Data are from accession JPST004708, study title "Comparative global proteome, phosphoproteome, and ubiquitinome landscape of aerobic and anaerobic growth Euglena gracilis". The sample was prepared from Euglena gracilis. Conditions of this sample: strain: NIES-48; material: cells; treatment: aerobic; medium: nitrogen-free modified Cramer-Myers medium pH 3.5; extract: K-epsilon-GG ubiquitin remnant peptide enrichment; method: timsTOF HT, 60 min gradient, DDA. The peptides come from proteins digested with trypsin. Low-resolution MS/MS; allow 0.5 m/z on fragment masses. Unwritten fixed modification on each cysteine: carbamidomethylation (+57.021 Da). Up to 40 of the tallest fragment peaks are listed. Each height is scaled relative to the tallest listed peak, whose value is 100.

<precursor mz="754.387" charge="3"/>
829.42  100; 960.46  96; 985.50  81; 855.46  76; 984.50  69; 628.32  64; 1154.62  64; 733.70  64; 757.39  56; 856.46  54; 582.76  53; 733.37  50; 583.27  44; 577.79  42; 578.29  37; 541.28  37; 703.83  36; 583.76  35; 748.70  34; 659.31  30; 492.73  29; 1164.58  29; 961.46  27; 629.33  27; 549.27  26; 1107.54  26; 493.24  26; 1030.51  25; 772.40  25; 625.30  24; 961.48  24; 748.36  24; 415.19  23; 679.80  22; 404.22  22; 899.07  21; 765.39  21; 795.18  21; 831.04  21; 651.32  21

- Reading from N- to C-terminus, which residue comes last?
  Residue: lysine (K).

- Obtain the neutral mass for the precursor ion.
  Using (m/z − 1.00728) × 3, the mass is 2260.139 Da.

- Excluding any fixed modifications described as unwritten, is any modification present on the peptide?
  Yes, the peptide carries oxidation on M6.

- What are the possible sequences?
  1) NGRLAM(ox)IGMFGLEVQSHVTGK [very strong, 99%]

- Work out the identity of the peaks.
  y4 = 404.22, b8^2 = 415.19, y9^2 = 492.73, y5 = 541.28, y10^2 = 549.27, y11^2 = 577.79, b11^2 = 582.76, y6 = 628.32, y6 isotope = 629.33, y12^2 = 651.32, b6 = 659.31, b13^2 = 703.83, precursor-18^3 = 748.70, b7 = 772.40, b8 = 829.42, y8 = 855.46, b9 = 960.46, b9 isotope = 961.46, y9 = 984.50, b10 = 1107.54, y11 = 1154.62, b11 = 1164.58

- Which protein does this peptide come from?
  Chloroplast light-harvesting complex I protein Lhca1 (A4QPI5), residues 849 to 869 (other genes whose proteins hold it: 2).

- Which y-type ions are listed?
  y4, y5, y6, y8, y9, y10, y11 and y12.

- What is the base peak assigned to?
  The identity of the m/z 829.42 peak is b8: the first 8 residues (NGRLAMIG), charge 1+.